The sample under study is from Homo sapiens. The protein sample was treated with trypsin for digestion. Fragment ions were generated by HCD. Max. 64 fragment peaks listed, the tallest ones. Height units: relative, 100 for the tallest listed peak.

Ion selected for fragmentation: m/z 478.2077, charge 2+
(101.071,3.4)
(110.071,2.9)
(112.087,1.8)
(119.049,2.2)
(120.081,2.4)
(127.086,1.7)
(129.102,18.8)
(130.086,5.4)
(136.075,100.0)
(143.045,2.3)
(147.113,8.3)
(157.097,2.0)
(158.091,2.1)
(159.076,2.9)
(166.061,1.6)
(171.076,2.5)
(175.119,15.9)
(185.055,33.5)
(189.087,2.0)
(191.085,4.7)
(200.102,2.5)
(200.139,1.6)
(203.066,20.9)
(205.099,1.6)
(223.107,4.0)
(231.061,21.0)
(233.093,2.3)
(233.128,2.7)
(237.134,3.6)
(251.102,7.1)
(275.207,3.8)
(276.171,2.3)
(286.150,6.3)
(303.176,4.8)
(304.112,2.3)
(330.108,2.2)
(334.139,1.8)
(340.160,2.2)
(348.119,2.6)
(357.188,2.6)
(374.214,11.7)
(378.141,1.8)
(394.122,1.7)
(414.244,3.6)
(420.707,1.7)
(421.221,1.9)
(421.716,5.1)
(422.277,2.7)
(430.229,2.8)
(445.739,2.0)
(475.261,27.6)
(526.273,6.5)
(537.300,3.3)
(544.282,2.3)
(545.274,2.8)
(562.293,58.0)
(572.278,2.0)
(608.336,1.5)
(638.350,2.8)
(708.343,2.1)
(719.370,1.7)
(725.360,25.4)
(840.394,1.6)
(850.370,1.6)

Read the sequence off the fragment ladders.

Since the precursor at m/z 478.2077 has charge 2+, its neutral mass is 954.401 Da.

Take water plus a proton (19.018) as the start and read the y series from the C-terminus:
y1 175.119: +156.101 = R
y2 303.176: +128.057 = Q
y3 374.214: +71.038 = A
y4 475.261: +101.047 = T
y5 562.293: +87.032 = S
y6 725.360: +163.067 = Y
Intact peptide (MH+) less the final y ion: 230.05 = a mass that would fit D + D

The b-ion series, read from the N-terminus, with a start of 1.007 (one proton):
b2 231.061: +230.054 = a mass that would fit D + D
b3 394.122: +163.061 = Y

Combined: [230.054]YSTAQR. These steps give only the mass of each gap.

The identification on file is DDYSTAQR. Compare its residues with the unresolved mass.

Gap 230.054 -> DD (230.054)
The peptide's calculated mass is 954.404 Da.

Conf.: near certain
Peak labels: 101.071 (immonium Q), 112.087 (immonium R-NH3), 136.075 (immonium Y), 158.091 (y1-NH3), 171.076 (int. ST-H2O), 175.119 (y1), 189.087 (int. ST), 200.102 (int. AQ), 203.066 (a2), 223.107 (int. YS-CO), 231.061 (b2), 233.093 (int. YS-H2O), 251.102 (int. YS), 286.150 (y2-NH3), 303.176 (y2), 357.188 (y3-NH3), 374.214 (y3), 394.122 (b3), 475.261 (y4), 544.282 (y5-H2O), 562.293 (y5), 725.360 (y6)